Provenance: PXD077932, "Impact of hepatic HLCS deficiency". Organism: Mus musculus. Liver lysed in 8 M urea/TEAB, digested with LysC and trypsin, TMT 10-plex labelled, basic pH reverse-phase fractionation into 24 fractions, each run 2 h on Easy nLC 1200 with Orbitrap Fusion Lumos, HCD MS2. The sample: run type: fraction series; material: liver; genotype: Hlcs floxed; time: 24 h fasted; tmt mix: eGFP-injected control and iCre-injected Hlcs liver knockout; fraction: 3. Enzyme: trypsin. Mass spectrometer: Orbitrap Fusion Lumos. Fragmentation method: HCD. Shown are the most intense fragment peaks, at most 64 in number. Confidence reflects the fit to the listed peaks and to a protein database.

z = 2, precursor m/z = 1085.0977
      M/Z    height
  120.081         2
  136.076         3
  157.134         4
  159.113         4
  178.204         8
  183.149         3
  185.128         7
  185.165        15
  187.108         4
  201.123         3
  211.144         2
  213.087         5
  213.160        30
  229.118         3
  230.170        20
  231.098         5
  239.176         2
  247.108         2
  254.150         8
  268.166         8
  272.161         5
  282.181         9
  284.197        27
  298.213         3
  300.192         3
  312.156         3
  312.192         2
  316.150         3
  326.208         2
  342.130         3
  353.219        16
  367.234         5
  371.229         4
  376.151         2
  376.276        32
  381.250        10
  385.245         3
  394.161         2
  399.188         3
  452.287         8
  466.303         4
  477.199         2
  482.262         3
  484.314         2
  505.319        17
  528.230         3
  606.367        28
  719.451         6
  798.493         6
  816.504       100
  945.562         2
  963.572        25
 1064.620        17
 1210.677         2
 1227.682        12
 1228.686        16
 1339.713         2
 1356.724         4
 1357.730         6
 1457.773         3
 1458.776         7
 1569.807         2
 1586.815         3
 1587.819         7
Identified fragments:
ion	m/z
y1	376.28
y2	505.32
y3	606.37
y4	719.45
y5	816.50
y6	963.57
y7	1064.62
y8	1227.68
y9	1356.72
y10	1457.77
y11	1586.82
b2	213.16
b3	284.20
b5	484.31
y5-H2O	798.49
y6-H2O	945.56
b5-H2O	466.30
a2	185.17
internal LA-CO	157.13
internal SV-CO	159.11
internal PL-CO	183.15
internal LA	185.13
internal SV	187.11
internal LS	201.12
internal PL	211.14
internal ET-H2O	213.09
internal VE	229.12
internal ET	231.10
internal ALS-H2O	254.15
internal ALS	272.16
internal LSV-H2O	282.18
internal LAL	298.21
internal LSV	300.19
internal PLT	312.19
internal SVE	316.15
internal ALSV	371.23
internal TEY-H2O	376.15
internal LALS	385.25
internal TEY	394.16
Imm-F	120.08
Imm-Y	136.08
whole tag	230.17
y8 isotope	1228.69
y9 isotope	1357.73
First choice: VLALSVETEYTFPLTEK[TMT6plex]
Reliability: 0.90
Other possibilities: VLASLVETEYTFPLTEK[TMT6plex] - 0.05
Chemical formula: C98[13C]4H162N19[15N]O31; Theoretical neutral mass: 2168.1819 Da; Mass error: -0.5 ppm; Matched intensity: 83%; Bonds covered: 14 of 16; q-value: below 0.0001; Protein match: Large ribosomal subunit protein uL10 (Rplp0, P14869); Residues: 248-264; Order taken from the database: V1-L2, L4-S5